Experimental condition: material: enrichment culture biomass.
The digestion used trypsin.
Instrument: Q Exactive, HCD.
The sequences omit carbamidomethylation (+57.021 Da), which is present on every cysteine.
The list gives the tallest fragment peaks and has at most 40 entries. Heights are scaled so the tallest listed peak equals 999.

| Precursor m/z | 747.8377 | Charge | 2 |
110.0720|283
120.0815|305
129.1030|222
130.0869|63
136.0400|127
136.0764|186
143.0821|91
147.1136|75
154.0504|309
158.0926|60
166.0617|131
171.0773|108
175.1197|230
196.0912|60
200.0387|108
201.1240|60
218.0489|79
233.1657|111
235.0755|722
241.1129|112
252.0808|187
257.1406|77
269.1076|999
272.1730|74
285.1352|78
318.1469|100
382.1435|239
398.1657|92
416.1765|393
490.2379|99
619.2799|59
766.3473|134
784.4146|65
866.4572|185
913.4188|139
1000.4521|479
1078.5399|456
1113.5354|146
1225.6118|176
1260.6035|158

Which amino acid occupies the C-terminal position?
Arginine, i.e. R.

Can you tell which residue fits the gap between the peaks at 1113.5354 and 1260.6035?
A gap of 147.0681 fits phenylalanine (F), residue mass 147.0684.

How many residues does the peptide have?
Its length is 12 residues.

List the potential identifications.
SM[Oxidation]FISFFENSNR
Confidence in the match: 99%

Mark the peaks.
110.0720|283 unassigned
120.0815|305 imm F
129.1030|222 unassigned
130.0869|63 unassigned
136.0400|127 unassigned
136.0764|186 unassigned
143.0821|91 unassigned
147.1136|75 unassigned
154.0504|309 unassigned
158.0926|60 y1-NH3+
166.0617|131 unassigned
171.0773|108 b2-CH4SO+
175.1197|230 y1+
196.0912|60 unassigned
200.0387|108 unassigned
201.1240|60 unassigned
218.0489|79 unassigned
233.1657|111 unassigned
235.0755|722 b2+
241.1129|112 unassigned
252.0808|187 unassigned
257.1406|77 unassigned
269.1076|999 unassigned
272.1730|74 unassigned
285.1352|78 unassigned
318.1469|100 b3-CH4SO+
382.1435|239 b3+
398.1657|92 unassigned
416.1765|393 unassigned
490.2379|99 y4+
619.2799|59 y5+
766.3473|134 y6+
784.4146|65 unassigned
866.4572|185 unassigned
913.4188|139 y7+
1000.4521|479 y8+
1078.5399|456 unassigned
1113.5354|146 y9+
1225.6118|176 unassigned
1260.6035|158 y10+
Likely co-fragmented peptide: MHFPDTLMAQFR/2 at m/z 747.36, with 269.1076: b2+ | 416.1765: b3+ | 866.4572: y7+ | 1078.5399: y9+ | 1225.6118: y10+